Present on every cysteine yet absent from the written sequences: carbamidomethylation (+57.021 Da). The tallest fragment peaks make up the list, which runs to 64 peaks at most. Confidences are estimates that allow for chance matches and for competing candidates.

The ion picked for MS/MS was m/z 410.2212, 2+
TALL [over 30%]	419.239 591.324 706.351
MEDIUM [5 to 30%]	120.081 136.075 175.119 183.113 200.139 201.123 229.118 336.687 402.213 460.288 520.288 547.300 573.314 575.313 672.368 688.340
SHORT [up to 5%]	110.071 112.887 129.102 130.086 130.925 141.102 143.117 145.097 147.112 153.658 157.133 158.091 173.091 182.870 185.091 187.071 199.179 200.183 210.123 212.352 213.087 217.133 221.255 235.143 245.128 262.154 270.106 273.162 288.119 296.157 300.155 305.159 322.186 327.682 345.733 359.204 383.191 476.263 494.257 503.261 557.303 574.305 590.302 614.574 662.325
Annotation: 120.08: immonium F, 145.10: AT-CO internal, 158.09: y1-NH3, 173.09: AT internal, 175.12: y1, 187.07: DA internal, 201.12: a2, 217.13: PF-CO internal, 229.12: b2, 245.13: PF internal, 270.11: DAT-H2O internal, 288.12: DAT internal, 300.16: b3, 305.16: y2-NH3, 322.19: y2, 383.19: b4-H2O, 402.21: y3-NH3, 419.24: y3, 503.26: y4-NH3, 520.29: y4, 573.31: y5-H2O, 591.32: y5, 688.34: y6-H2O, 706.35: y6
Top candidate: IDATPFR (0.99)
Modified residues: none
Share of listed intensity explained: 71%
Organism: Saccharomyces cerevisiae
Measured neutral mass: 818.428 Da
Specificity: one end was not made by the enzyme
Order taken from the database: none

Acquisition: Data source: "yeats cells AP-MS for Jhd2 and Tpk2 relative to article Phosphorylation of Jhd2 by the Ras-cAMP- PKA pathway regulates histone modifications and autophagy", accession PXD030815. The sample was sourced from Saccharomyces cerevisiae. Conditions of this sample: material: affinity-purified protein complexes from cell lysate; medium: YPD rich medium; time: grown to OD600 1.0; extract: anti-FLAG or IgG bead affinity purification, on-bead trypsin digest. Proteins were digested with trypsin. Which instrument and fragmentation? Q Exactive HF and HCD.